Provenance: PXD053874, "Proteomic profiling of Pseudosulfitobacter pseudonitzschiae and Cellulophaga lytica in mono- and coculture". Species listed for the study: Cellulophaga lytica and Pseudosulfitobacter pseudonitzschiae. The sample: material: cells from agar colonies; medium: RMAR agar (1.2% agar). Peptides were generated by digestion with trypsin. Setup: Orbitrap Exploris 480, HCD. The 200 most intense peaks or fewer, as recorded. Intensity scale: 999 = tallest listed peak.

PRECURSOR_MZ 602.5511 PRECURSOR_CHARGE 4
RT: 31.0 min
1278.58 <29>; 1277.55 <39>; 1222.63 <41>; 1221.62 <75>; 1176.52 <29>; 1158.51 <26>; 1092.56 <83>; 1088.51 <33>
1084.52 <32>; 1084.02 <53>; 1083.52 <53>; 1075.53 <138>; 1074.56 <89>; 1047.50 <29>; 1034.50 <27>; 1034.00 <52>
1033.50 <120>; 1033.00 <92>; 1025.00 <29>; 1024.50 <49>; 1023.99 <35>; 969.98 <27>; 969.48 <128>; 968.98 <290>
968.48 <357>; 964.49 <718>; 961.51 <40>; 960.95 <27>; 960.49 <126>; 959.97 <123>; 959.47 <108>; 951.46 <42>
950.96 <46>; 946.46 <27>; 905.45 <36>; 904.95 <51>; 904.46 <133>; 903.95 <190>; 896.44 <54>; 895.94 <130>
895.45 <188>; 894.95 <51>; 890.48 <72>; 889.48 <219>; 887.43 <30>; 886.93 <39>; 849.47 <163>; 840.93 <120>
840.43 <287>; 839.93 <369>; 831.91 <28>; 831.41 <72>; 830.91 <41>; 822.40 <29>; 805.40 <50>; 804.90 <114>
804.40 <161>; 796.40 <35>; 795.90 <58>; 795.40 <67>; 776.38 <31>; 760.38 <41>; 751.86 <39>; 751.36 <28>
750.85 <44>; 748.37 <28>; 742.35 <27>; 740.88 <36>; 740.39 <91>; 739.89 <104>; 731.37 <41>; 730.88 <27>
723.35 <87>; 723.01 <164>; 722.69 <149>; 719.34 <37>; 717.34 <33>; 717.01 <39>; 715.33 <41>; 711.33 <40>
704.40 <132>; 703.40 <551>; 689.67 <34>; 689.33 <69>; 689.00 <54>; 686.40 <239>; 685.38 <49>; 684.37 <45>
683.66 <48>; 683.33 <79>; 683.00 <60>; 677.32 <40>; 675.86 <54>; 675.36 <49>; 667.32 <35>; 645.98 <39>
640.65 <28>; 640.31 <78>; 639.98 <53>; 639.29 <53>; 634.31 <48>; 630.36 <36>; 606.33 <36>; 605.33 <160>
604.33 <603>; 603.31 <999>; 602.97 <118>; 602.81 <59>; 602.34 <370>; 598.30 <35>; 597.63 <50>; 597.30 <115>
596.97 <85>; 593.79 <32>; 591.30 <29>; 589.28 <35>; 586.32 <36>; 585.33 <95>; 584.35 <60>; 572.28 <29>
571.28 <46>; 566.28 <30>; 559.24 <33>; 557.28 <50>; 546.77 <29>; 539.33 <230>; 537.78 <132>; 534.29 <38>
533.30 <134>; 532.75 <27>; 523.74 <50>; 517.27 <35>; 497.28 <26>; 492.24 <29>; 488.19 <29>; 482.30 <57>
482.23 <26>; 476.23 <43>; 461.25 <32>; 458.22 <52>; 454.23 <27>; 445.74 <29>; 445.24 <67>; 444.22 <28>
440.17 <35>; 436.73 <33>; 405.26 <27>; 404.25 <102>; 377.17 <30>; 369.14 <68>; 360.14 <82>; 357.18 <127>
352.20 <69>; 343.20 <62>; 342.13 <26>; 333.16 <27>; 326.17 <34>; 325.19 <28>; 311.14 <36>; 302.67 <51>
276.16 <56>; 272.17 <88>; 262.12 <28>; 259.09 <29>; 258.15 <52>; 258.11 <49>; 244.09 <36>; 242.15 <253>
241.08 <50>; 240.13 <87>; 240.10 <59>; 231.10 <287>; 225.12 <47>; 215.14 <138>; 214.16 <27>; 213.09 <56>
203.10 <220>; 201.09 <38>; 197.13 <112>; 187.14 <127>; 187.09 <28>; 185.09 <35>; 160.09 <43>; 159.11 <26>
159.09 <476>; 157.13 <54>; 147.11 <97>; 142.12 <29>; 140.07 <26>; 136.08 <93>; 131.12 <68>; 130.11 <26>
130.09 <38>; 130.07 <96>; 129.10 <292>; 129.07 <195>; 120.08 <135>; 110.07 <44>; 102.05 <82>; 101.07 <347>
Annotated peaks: 101.07 a2, 102.05 E immonium, 120.08 F immonium, 129.07 b2, 129.10 y1-H2O, 130.09 y1-NH3, 130.11 y1-H2O M+1, 147.11 y1, 159.09 W immonium, 160.09 W immonium M+1, 187.14 internal LT-CO, 197.13 internal LT-H2O, 201.09 internal AE, 203.10 internal TE-CO, 213.09 internal TE-H2O, 214.16 a3, 215.14 internal LT, 231.10 internal TE, 240.10 internal EQ-H2O, 241.08 internal EE-H2O, 242.15 b3, 258.11 internal EQ, 258.15 y2-H2O, 259.09 internal EE, 262.12 internal FN, 276.16 y2, 302.67 y5++, 325.19 b4-H2O, 333.16 internal FNA, 342.13 internal TEE-H2O, 343.20 b4, 352.20 y6++, 360.14 internal TEE, 404.25 y3, 436.73 y7-NH3++, 445.24 y7++, 445.74 y7++ M+1, 454.23 b5-H2O, 461.25 internal KFNA, 533.30 y4, 537.78 y9++, 586.32 y5-H2O, 598.30 prec-NH3++++, 604.33 y5, 605.33 y5 M+1, 606.33 y5 M+2, 645.98 y16+++, 667.32 b12++, 675.36 y11++, 675.86 y11++ M+1, 689.00 y17+++, 703.40 y6, 704.40 y6 M+1, 711.33 b7-H2O, 715.33 b13-H2O++, 722.69 y18+++, 730.88 y12-H2O++, 731.37 y12-NH3++, 739.89 y12++, 740.39 y12++ M+1, 750.85 b14-H2O++, 751.36 b14-H2O++ M+1, 751.86 b14-H2O++ M+2, 760.38 y19+++, 795.40 y13-H2O++, 795.90 y13-H2O++ M+1, 796.40 y13-H2O++ M+2, 804.40 y13++, 804.90 y13++ M+1, 805.40 y13++ M+2, 831.41 y14-NH3++, 831.91 y14-NH3++ M+1, 839.93 y14++, 840.43 y14++ M+1, 840.93 y14++ M+2, 889.48 y7, 890.48 y7 M+1, 894.95 y15-H2O++, 895.45 y15-NH3++, 895.94 y15-NH3++ M+1, 896.44 y15-NH3++ M+2, 903.95 y15++, 904.46 y15++ M+1, 904.95 y15++ M+2, 905.45 y15++ M+3, 959.47 y16-H2O++, 959.97 y16-H2O++ M+1, 968.48 y16++, 968.98 y16++ M+1, 969.48 y16++ M+2, 969.98 y16++ M+3, 1023.99 y17-H2O++, 1024.50 y17-NH3++, 1025.00 y17-NH3++ M+1, 1033.00 y17++, 1033.50 y17++ M+1, 1034.00 y17++ M+2, 1034.50 y17++ M+3, 1074.56 y9, 1083.52 y18++, 1084.02 y18++ M+1, 1084.52 y18++ M+2, 1221.62 y10, 1222.63 y10 M+1
Suggested sequence: GALTEEQAEEKFNAWVAEKEK, 0.99
Modified residues: none; Share of listed intensity explained: 60%; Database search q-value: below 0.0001; Source protein: Small ribosomal subunit protein bS16 (rpsP, F0RAW8); Position in protein: 92-112; Species: Cellulophaga lytica